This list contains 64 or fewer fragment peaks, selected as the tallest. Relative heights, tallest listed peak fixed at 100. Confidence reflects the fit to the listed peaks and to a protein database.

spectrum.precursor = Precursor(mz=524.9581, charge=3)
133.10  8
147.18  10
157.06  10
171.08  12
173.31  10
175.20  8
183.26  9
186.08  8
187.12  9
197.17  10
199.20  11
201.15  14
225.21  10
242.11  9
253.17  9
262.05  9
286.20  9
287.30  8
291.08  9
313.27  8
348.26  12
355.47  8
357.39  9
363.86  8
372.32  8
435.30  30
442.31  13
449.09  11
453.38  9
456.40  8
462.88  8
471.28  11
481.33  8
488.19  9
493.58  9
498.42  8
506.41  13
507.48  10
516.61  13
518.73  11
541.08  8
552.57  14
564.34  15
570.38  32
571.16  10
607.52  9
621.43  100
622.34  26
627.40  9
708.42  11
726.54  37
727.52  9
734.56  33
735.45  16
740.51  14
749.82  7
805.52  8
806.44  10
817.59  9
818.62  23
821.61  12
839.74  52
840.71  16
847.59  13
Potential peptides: {"VGKGEVVGLIGESGSGK": "99%"}
Mods: none
Chemical formula: C67H117N19O24
Calculated mass: 1571.8519 Da
Source protein: Peptide ABC transporter, ATP-binding protein (DR_1567, Q9RU28)
Residues: 61-77
Neutral mass: 1571.852 Da
Marked peaks: y1 = 147.18 | y4 = 348.26 | b8^2 = 363.86 | y5 = 435.30 | b5 = 471.28 | y6 = 564.34 | y7 = 621.43 | y7 13C = 622.34 | b8 = 726.54 | b8 13C = 727.52 | y8 = 734.56 | y8 13C = 735.45 | b9-H2O = 821.61 | b9 = 839.74 | b9 13C = 840.71 | y9 = 847.59

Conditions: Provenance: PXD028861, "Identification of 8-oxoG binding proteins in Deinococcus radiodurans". The sample was obtained from Deinococcus radiodurans R1 = ATCC 13939 = DSM 20539. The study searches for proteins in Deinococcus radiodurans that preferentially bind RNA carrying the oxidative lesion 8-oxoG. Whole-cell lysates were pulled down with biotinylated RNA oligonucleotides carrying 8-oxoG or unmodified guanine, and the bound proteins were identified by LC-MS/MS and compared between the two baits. Sample conditions: strain: R1 (ATCC 13939); material: whole-cell lysate; genotype: wild type; treatment: 8-oxoG-modified RNA bait; medium: TGY; time: harvested at OD600 0.8; extract: RNA affinity pull-down eluate. The digest was prepared with trypsin. Fragmentation technique: HCD. Low-resolution MS/MS; allow 0.5 m/z on fragment masses.